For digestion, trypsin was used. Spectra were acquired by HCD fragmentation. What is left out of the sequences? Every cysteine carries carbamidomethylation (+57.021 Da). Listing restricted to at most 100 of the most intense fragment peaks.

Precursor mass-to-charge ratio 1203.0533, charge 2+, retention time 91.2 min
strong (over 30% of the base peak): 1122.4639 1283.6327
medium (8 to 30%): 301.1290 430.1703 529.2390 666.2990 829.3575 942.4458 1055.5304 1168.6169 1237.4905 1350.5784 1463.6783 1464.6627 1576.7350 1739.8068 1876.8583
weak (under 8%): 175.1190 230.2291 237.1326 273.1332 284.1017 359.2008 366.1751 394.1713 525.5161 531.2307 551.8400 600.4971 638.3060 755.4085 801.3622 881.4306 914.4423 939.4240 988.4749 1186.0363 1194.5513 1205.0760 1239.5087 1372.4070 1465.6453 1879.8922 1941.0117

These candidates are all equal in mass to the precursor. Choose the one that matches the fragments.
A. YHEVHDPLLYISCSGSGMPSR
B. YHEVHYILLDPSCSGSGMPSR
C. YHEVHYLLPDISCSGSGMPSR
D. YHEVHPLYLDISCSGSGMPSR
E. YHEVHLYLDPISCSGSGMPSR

Choose B, YHEVHYILLDPSCSGSGMPSR.

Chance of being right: 99%
What each peak is: 175.1190 = y1; 237.1326 = internal VH; 273.1332 = a2; 301.1290 = b2; 359.2008 = y3; 366.1751 = internal HEV; 430.1703 = b3; 529.2390 = b4; 638.3060 = a5; 666.2990 = b5; 801.3622 = a6; 829.3575 = b6; 942.4458 = b7; 988.4749 = y18(2+); 1055.5304 = b8; 1122.4639 = y11; 1168.6169 = b9; 1194.5513 = prec-NH3(2+); 1237.4905 = y12; 1283.6327 = b10; 1350.5784 = y13; 1463.6783 = y14; 1576.7350 = y15; 1739.8068 = y16; 1876.8583 = y17